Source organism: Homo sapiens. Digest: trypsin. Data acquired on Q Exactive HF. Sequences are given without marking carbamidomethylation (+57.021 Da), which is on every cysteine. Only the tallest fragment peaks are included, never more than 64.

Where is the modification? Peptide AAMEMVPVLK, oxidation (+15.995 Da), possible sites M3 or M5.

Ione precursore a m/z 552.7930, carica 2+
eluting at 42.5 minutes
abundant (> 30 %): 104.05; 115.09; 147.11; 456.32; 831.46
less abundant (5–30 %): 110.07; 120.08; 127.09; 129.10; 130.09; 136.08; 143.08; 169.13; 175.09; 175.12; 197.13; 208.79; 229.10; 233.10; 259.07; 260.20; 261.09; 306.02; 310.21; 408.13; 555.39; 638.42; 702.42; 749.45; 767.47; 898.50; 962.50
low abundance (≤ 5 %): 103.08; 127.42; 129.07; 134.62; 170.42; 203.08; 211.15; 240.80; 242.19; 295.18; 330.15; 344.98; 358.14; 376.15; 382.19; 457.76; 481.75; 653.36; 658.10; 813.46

Compatible with y6 at 702.42 and y7 at 831.46: M5. Not compatible: M3. It is on M5, making the peptide AAMEM(ox)VPVLK.

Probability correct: 99%
Fragment matches:
y1	147.11
y2	260.20
y4	456.32
y5	555.39
y6	702.42
y7	831.46
y8	962.50
y8^2	481.75
b2	143.08
y1-H2O	129.10
y1-NH3	130.09
y2-H2O	242.19
y6-CH4SO	638.42
y7-CH4SO	767.47
y7-H2O	813.46
y8-CH4SO	898.50
a2	115.09
internal VP-CO	169.13
internal AM-CO	175.09
internal VP	197.13
internal AM	203.08
internal ME-CO	233.10
internal ME	261.09
internal PVL	310.21
internal EM(ox)V-H2O	358.14
internal EM(ox)V	376.15
internal MEM(ox)	408.13
M immonium	104.05